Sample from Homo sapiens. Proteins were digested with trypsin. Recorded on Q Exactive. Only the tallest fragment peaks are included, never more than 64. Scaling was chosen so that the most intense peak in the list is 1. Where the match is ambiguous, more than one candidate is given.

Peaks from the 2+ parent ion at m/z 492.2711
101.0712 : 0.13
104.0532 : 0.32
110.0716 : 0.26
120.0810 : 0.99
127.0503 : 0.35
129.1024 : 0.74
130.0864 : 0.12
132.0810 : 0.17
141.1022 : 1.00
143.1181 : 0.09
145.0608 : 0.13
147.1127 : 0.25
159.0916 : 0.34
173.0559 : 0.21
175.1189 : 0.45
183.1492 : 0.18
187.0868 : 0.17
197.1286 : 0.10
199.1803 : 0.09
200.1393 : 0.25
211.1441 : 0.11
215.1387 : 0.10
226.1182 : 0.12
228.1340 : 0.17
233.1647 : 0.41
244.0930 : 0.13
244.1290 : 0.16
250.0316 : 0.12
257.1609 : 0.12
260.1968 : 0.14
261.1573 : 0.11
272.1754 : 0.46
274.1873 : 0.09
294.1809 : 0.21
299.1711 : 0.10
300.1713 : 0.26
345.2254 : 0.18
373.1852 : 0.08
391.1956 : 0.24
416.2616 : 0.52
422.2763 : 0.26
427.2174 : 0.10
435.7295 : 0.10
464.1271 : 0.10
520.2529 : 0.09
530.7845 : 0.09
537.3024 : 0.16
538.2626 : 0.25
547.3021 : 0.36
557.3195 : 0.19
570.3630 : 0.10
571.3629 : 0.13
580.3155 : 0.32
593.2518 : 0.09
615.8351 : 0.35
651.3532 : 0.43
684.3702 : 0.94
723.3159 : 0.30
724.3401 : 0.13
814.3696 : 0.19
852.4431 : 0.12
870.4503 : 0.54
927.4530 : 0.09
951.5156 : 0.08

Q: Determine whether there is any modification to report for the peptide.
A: No modifications to list.

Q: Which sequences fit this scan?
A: IWFDKFK
Estimated confidence: 0.99

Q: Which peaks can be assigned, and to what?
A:
ion	m/z
y1	147.11
y2	294.18
y3	422.28
y4	537.30
y5	684.37
y6	870.45
y6^2	435.73
b2	300.17
y1-H2O	129.10
y1-NH3	130.09
y6-H2O	852.44
y6-NH3^2	427.22
a2	272.18
internal FDK	391.20
internal FDKF	538.26
Imm-F	120.08
Imm-W	159.09

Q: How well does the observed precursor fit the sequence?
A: m/z (calc) = 492.2711; error = 0.0 ppm.

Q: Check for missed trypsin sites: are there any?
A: Yes, 1; the enzyme did not cut after K5.

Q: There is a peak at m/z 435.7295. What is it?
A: Assignment for m/z 435.7295: y6^2, i.e. the last 6 residues (WFDKFK), charge 2+.

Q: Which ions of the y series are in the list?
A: y1, y2, y3, y4, y5 and y6.